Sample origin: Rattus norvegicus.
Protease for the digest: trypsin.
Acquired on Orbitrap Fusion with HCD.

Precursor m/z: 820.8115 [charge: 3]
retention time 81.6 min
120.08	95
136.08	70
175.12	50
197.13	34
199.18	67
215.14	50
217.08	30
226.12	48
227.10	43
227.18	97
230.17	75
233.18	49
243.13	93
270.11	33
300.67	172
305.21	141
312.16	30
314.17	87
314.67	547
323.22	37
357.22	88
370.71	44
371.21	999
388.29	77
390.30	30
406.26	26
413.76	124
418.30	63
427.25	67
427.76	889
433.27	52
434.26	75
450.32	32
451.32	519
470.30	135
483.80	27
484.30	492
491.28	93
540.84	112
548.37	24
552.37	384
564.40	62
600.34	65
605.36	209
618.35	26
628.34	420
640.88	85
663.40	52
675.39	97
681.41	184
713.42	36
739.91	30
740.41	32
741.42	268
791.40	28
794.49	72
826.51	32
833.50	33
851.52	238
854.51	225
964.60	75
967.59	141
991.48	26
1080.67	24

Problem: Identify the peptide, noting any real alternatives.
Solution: (+304.21)-EGHLLILEASEIGLETK(+304.21) (high, 99%)

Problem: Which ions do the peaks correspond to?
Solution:
371.21: b4++
427.76: b5++
314.67: b3++
451.32: y1+
484.30: b6++
628.34: b3+
552.37: y2+
741.42: b4+
851.52: y5+
854.51: b5+
605.36: b8++
681.41: y3+
305.21: cleaved tag
967.59: b6+
540.84: b7++
227.18: int LL
675.39: b10-H2O++
491.28: b2+
243.13: int LE
314.17: int LEA
640.88: b9++
434.26: b1+
964.60: y6+
794.49: y4+
427.25: int ILEA
199.18: int LL-CO
600.34: a3+
663.40: y3-H2O+
215.14: int LE-CO
713.42: a4+
833.50: y5-H2O+
826.51: a5+
740.41: b11-H2O++ isotope
739.91: b11-H2O++
217.08: int SE
406.26: a1+
1080.67: b7+

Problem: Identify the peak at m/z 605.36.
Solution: The peak at m/z 605.36 is b8++: the first 8 residues (EGHLLILE), charge 2+.